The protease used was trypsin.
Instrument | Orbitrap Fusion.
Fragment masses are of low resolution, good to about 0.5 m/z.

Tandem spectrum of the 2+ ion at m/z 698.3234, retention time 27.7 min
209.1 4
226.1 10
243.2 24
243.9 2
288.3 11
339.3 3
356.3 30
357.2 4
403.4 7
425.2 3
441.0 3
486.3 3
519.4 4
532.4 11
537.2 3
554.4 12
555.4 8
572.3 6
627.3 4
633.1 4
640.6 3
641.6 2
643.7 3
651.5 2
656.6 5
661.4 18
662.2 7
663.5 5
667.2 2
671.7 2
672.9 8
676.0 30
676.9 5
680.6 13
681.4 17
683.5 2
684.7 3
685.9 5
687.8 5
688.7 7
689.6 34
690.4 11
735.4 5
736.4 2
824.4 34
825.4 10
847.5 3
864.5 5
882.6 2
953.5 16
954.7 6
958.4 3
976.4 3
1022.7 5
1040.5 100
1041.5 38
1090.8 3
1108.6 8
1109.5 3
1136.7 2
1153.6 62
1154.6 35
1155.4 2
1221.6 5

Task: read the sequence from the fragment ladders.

The precursor ion (m/z 698.3234, charge 2+) has a neutral mass of 1394.632 Da.

y ladder as read from the C-terminus, with water plus a proton (19.018) as the base:
y2 288.3: +269.3 = a gap that could be L/I + R
y3 403.4: +115.1 = D
y4 532.4: +129.0 = E
y5 661.4: +129.0 = E
y6 824.4: +163.0 = Y
y7 953.5: +129.1 = E
y8 1040.5: +87.0 = S
y9 1153.6: +113.1 = L/I
Spacing between the final y ion and MH+: 242.0 = a gap that could be E + L/I, or K/Q + N

For the b series, read from the N-terminus and start from a proton (1.007):
b2 243.2: +242.2 = a gap that could be E + L/I, or K/Q + N
b3 356.3: +113.1 = L/I
b5 572.3: +216.0 = a gap that could be D + T, or E + S
b6 735.4: +163.1 = Y
b7 864.5: +129.1 = E
b9 1108.6: +244.1 = a gap that could be D + E, or F + P, or L/I + M, or M(+15.99) + P
b10 1221.6: +113.0 = L/I
From the final b ion to the whole peptide (MH+ minus water): 156.0 = R

Partial sequence: <gap 242.2>LSEYEEDLR. Any L could be I.

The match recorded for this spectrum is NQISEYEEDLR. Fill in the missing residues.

NQ weighs 242.102, for the gap of 242.2.
Peptide mass: 1394.631 Da (calculated).

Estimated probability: 0.99
Labelled peaks:
226.1 → b2-NH3
243.2 → b2
288.3 → y2
339.3 → b3-NH3
356.3 → b3
357.2 → b3 iso1
403.4 → y3
425.2 → b4-H2O
532.4 → y4
554.4 → b5-H2O
572.3 → b5
661.4 → y5
689.6 → parent-H2O++
735.4 → b6
736.4 → b6 iso1
824.4 → y6
825.4 → y6 iso1
847.5 → b7-NH3
864.5 → b7
953.5 → y7
954.7 → y7 iso1
976.4 → b8-NH3
1040.5 → y8
1041.5 → y8 iso1
1108.6 → b9
1109.5 → b9 iso1
1153.6 → y9
1154.6 → y9 iso1
1221.6 → b10